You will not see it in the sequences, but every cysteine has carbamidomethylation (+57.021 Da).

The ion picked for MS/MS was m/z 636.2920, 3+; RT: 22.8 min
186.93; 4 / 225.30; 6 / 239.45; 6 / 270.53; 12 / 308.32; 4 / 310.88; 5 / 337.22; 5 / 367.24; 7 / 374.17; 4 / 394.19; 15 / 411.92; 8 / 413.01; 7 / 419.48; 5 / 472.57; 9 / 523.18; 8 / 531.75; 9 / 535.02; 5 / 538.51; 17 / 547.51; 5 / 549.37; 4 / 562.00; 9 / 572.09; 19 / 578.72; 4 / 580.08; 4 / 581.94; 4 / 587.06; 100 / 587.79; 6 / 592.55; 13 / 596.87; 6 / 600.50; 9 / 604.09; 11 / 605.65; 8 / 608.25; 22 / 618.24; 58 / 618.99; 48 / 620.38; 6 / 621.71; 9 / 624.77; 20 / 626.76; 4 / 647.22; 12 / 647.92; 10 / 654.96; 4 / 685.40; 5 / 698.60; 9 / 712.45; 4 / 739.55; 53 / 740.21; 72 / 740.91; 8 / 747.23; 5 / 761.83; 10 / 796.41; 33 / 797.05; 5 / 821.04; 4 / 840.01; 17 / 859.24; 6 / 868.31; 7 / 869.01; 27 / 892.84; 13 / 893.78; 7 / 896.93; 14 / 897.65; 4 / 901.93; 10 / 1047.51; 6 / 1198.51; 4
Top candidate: NGGSLGESGSVSYM(+15.99)FDRK [good, 90%]
Mods: oxidation on M14 | Theoretical neutral mass: 1905.8527 Da | Explained intensity: 20% | Protein: Probable transcriptional regulatory protein C8U37_109109 (C8U37_109109, A0A2T5IKK8) | Location: 120-137 | Residues whose order the peaks leave open: G6-E7, S8-Y13, M14-K18
Fragment matches:
ion	m/z
y8^2+ or y14^3+	531.75
y11^2+	647.22
y5	712.45
y13^2+	740.21
y14^2+	796.41
y15^2+	840.01
y16^2+	868.31
y17^2+	896.93

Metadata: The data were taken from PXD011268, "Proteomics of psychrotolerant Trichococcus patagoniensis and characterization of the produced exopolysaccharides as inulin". The sample analysed here came from Trichococcus patagoniensis. Sample conditions: strain: DSM 18806T; material: cells; treatment: growth at 30 °C; extract: French press lysate, in-gel tryptic digest; fraction: gel slice c. The proteins underwent trypsin digestion. Spectra from LTQ Orbitrap, fragmentation method CID. Fragment masses are of low resolution, good to about 0.5 m/z.